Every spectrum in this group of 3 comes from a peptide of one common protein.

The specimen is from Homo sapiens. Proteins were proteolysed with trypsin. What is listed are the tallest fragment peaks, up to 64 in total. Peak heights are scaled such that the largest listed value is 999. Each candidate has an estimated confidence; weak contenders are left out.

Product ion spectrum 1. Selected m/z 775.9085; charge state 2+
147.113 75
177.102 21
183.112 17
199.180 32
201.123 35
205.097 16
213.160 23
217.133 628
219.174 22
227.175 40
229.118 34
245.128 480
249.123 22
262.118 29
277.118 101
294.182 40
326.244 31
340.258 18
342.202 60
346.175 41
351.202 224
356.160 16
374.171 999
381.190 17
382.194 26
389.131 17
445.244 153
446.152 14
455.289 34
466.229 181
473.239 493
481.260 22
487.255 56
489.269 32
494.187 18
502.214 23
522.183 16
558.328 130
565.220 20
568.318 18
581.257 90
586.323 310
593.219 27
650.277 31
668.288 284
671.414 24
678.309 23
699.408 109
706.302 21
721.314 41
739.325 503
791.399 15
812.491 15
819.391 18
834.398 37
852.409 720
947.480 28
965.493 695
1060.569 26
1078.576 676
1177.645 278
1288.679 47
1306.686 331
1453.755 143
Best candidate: PFEVLIIASDDGFK [firm]
What each peak is: 147.113 = y1, 177.102 = internal GF-28, 199.180 = internal LI-28, 201.123 = internal EV-28, 205.097 = internal GF, 213.160 = internal VL, 217.133 = a2, 227.175 = internal LI, 229.118 = internal EV, 245.128 = b2, 249.123 = internal FE-28, 277.118 = internal FE, 294.182 = y2, 326.244 = internal VLI, 340.258 = internal LII, 342.202 = internal EVL, 346.175 = a3, 351.202 = y3, 356.160 = b3-18, 374.171 = b3, 389.131 = internal ASDD, 445.244 = a4, 455.289 = internal EVLI, 466.229 = y4, 473.239 = b4, 489.269 = internal FEVL, 558.328 = a5, 568.318 = b5-18, 581.257 = y5, 586.323 = b5, 650.277 = y6-18, 668.288 = y6, 671.414 = a6, 699.408 = b6, 721.314 = y7-18, 739.325 = y7, 812.491 = b7, 834.398 = y8-18, 852.409 = y8, 947.480 = y9-18, 965.493 = y9, 1060.569 = y10-18, 1078.576 = y10, 1177.645 = y11, 1288.679 = y12-18, 1306.686 = y12, 1453.755 = y13

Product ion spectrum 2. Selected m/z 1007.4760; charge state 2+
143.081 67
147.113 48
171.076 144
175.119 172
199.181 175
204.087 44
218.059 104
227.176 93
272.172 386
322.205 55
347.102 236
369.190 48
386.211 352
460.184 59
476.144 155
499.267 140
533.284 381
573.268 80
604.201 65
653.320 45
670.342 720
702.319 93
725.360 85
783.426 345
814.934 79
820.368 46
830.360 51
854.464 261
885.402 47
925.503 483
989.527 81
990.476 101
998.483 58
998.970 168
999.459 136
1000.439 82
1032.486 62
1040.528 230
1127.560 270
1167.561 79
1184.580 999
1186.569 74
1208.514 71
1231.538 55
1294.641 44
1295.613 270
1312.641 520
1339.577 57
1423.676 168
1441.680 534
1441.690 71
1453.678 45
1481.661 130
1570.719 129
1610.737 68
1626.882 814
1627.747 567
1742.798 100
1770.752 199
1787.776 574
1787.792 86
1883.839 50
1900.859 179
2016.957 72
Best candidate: LLC[+57.0215]GEEQGSDAALHFNPR [firm]
What each peak is: 143.081 = internal AA, 175.119 = y1, 199.181 = a2, 218.059 = internal C[+57.0215]G, 227.176 = b2, 272.172 = y2, 347.102 = internal C[+57.0215]GE, 386.211 = y3, 460.184 = internal LC[+57.0215]GE, 476.144 = internal C[+57.0215]GEE, 533.284 = y4, 573.268 = b5, 653.320 = y5-17, 670.342 = y5, 702.319 = b6, 783.426 = y6, 854.464 = y7, 925.503 = y8, 998.970 = precursor-17^2, 1040.528 = y9, 1127.560 = y10, 1167.561 = y11-17, 1184.580 = y11, 1295.613 = y12-17, 1312.641 = y12, 1423.676 = y13-18, 1441.680 = y13, 1453.678 = a14, 1481.661 = b14, 1570.719 = y14, 1610.737 = b15-18, 1627.747 = y15, 1770.752 = y16-17, 1787.776 = y16, 1883.839 = y17-17, 1900.859 = y17

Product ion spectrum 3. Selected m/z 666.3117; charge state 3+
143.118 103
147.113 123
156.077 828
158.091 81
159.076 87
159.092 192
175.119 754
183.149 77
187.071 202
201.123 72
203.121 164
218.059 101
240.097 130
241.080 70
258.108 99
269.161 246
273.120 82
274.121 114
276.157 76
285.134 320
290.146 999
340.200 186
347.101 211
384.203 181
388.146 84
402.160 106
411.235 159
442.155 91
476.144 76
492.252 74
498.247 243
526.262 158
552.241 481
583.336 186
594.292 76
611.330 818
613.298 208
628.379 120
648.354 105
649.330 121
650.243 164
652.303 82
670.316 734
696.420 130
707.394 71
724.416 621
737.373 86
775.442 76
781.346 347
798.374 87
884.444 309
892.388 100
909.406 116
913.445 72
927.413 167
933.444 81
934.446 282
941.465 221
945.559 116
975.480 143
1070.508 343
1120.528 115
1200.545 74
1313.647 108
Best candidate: FHVNLLC[+57.0215]GEEQGSDAALH [firm]
What each peak is: 156.077 = y1, 159.076 = internal GE-28, 187.071 = internal GE, 218.059 = internal C[+57.0215]G, 240.097 = internal EQ-18, 258.108 = internal EQ, 269.161 = y2, 273.120 = internal QGS, 274.121 = internal LC[+57.0215], 285.134 = b2, 340.200 = y3, 347.101 = internal C[+57.0215]GE, 384.203 = b3, 388.146 = internal QGSD, 402.160 = internal EQGS, 411.235 = y4, 476.144 = internal C[+57.0215]GEE, 498.247 = b4, 526.262 = y5, 583.336 = a5, 611.330 = b5, 613.298 = y6, 652.303 = y7-18, 670.316 = y7, 696.420 = a6, 707.394 = b6-17, 724.416 = b6, 781.346 = y8-17, 798.374 = y8, 884.444 = b7, 909.406 = y9-18, 927.413 = y9, 941.465 = b8, 1070.508 = b9

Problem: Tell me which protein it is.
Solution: Galectin-7 (LGALS7, P47929).

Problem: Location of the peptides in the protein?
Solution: FHVNLLCGEEQGSDAALH (33-50), LLCGEEQGSDAALHFNPR (37-54), PFEVLIIASDDGFK (86-99).

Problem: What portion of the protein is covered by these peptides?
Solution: Covered: 36 of 136 residues = 26%.